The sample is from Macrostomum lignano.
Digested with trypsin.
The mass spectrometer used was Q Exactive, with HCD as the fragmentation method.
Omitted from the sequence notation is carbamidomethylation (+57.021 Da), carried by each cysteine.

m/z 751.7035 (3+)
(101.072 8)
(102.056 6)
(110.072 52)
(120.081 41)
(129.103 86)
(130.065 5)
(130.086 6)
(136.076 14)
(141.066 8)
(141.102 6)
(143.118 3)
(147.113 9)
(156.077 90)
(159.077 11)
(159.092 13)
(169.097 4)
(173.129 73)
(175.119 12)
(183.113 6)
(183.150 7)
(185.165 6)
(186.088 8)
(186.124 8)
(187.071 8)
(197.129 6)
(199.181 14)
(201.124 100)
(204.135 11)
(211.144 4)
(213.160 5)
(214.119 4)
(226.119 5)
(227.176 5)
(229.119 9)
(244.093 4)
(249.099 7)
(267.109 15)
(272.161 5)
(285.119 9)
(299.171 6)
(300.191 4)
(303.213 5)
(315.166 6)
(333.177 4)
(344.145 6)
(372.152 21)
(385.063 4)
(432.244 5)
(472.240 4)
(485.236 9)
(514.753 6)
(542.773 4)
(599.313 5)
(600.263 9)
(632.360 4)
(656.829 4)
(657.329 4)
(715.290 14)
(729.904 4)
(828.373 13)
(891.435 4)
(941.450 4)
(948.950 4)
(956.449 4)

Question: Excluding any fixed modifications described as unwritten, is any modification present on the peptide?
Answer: No modifications to list.

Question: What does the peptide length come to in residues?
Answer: Length: 20 residues.

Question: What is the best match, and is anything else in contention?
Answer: DIKDGVREDVGQLLDDLSEH - 0.99

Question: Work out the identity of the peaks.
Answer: 156.077 y1 +H | 285.119 y2 +E | 372.152 y3 +S | 485.236 y4 +L | 600.263 y5 +D | 715.290 y6 +D | 828.373 y7 +L | 941.450 y8 +L | 891.435 y16^2+ | 948.950 y17^2+ +D | 229.119 b2 +DI | 472.240 b4 +KD | 514.753 b9^2+ | 656.829 b12^2+ +VGQ | 267.109 y2-H2O | 201.124 a2 | 186.088 int GQ | 199.181 int LL-CO | 227.176 int LL | 299.171 int GQL | 344.145 int EDV | 101.072 Q immonium | 102.056 E immonium | 110.072 H immonium | 657.329 b12^2+ M+1
Further peaks fit a co-eluting peptide: SLASSEAQVAHLNSLLSLVEGK/3 at m/z 751.74, with 147.113 y1 | 204.135 y2 | 272.161 b3 | 333.177 y3 | 432.244 y4 | 632.360 y6